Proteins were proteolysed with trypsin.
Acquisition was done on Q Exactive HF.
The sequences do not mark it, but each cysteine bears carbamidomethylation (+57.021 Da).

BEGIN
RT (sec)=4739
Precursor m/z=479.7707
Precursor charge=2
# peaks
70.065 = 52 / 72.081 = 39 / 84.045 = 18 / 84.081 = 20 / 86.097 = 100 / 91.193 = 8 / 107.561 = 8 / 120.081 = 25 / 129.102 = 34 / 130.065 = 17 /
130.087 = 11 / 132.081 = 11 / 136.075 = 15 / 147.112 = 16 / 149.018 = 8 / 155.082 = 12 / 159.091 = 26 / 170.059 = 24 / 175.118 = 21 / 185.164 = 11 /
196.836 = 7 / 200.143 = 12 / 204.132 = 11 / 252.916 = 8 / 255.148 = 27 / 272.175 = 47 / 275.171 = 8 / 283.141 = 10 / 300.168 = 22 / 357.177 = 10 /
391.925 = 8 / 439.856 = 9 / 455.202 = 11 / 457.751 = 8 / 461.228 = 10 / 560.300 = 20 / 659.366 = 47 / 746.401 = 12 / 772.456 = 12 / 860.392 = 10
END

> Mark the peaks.
86.10 → imm L/I
659.37 → y7
272.18 → a2
72.08 → imm V
129.10 → y1-18
159.09 → imm W
300.17 → b2
560.30 → y6
84.08 → imm K-17
147.11 → y1
772.46 → y8
130.09 → y1-17
204.13 → y2
461.23 → y5
357.18 → internal-VDAA
275.17 → y3

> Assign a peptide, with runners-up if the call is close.
* WLVVDAAGK | almost certain

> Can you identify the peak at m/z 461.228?
It is y5 at m/z 461.228: the last 5 residues (DAAGK), charge 1+.